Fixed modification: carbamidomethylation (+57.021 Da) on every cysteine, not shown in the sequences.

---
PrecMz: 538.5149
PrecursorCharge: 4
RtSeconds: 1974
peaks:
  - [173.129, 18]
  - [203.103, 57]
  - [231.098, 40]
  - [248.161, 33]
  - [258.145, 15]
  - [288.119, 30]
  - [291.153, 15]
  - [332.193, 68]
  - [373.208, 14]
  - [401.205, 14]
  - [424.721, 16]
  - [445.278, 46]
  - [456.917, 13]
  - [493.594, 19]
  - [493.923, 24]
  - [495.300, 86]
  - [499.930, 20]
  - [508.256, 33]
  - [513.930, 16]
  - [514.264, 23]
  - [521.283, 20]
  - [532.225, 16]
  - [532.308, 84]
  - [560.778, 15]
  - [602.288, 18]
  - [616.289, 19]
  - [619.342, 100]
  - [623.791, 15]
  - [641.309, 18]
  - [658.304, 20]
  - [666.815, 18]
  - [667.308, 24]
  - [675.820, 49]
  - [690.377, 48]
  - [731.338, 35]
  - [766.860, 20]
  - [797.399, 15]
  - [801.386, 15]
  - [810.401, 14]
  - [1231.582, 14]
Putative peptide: TEGLMKDDRAESQASSLGQK (prob. 99%)
PTMs: none | Share of listed intensity explained: 55% | Bonds covered: 11 of 19 | Precursor neutral mass: 2150.030 Da | Residues whose order the peaks leave open: T1-E2, K6-E11, G18-K20
Fragment annotation:
y3 332.193
y4 445.278
y5 532.308
y6 619.342
y7 690.377
y15^2 810.401
b2 231.098
b3 288.119
b4 401.205
b11^2 623.791
b12^2 667.308
b13^2 731.338
b14^2 766.860
y2-NH3 258.145
b12-H2O^2 658.304
a2 203.103
a4 373.208

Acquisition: The sample was sourced from Homo sapiens. The sample: strain: U2OS; treatment: hydroxyurea; time: 24 h; extract: His10-SUMO-2 conjugate purification (denaturing). Proteins were cut into peptides with trypsin. Fragmentation = HCD.